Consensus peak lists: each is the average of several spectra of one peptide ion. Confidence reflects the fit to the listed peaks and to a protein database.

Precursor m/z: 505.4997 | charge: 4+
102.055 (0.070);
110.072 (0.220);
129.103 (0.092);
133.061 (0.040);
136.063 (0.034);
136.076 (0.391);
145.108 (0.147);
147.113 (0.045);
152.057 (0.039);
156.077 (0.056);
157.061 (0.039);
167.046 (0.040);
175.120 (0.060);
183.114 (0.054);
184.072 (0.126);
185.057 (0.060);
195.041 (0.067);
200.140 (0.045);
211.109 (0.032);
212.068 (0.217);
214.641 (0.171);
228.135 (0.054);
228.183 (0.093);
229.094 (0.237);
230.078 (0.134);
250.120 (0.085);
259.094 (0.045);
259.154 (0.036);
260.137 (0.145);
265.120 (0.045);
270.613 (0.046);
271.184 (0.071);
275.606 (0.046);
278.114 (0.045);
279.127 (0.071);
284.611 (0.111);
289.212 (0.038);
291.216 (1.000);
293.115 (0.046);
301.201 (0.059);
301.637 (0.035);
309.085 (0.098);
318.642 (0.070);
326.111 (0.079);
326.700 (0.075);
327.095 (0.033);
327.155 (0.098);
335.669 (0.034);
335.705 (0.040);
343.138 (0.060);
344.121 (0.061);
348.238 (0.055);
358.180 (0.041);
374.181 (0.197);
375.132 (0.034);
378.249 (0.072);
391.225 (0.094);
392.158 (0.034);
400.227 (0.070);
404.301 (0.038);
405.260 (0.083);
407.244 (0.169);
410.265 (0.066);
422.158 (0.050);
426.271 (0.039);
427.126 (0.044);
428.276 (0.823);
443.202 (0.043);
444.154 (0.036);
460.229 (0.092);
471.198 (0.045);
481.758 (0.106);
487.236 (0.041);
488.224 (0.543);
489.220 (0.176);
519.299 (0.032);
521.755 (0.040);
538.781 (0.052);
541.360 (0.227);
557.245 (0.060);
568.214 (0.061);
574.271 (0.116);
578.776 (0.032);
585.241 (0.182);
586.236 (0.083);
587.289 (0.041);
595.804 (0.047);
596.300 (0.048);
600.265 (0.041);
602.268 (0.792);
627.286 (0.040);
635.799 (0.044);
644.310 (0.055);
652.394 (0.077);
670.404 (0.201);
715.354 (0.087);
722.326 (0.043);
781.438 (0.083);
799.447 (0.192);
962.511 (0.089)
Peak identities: y1 = 291.216 | y2 = 428.276 | y2²⁺ = 214.641 | y3 = 541.360 | y3²⁺ = 271.184 | y4 = 670.404 | y4²⁺ = 335.705 | y5 = 799.447 | y5²⁺ = 400.227 | y6 = 962.511 | y6²⁺ = 481.758 | y7²⁺ = 538.781 | y8²⁺ = 595.804 | y13³⁺ = 587.289 | b1 = 260.137 | b2 = 374.181 | b3 = 488.224 | b4 = 602.268 | b5 = 715.354 | y2-H2O = 410.265 | y4-H2O = 652.394 | y4-H2O²⁺ = 326.700 | y5-H2O = 781.438 | y5-H2O²⁺ = 391.225 | y9-NH3²⁺ = 644.310 | b3-NH3 = 471.198 | b4-NH3 = 585.241 | a3 = 460.229 | a4 = 574.271 | int. NI-CO = 200.140 | int. NI = 228.135 | int. NN = 229.094 | int. NY-CO = 250.120 | int. EE = 259.094 | int. YE-CO = 265.120 | int. NY = 278.114 | int. YE = 293.115 | int. NNN = 343.138 | int. NNY = 392.158 | int. YEE = 422.158 | imm(E) = 102.055 | imm(H) = 110.072 | imm(Y) = 136.076 | tag ion = 145.108 | b3 M+1 = 489.220 | b4-NH3 M+1 = 586.236 | y8²⁺ M+1 = 596.300
Possible peptides:
1. [iTRAQ4plex]-DNNNINNNYEEIHK[iTRAQ4plex] 99%
Share of listed intensity explained: 70%
Backbone bonds with an ion: 13 of 13
Residues the ladder does not order: none

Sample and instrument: Sample source (organism): Plasmodium falciparum. These are HCD spectra.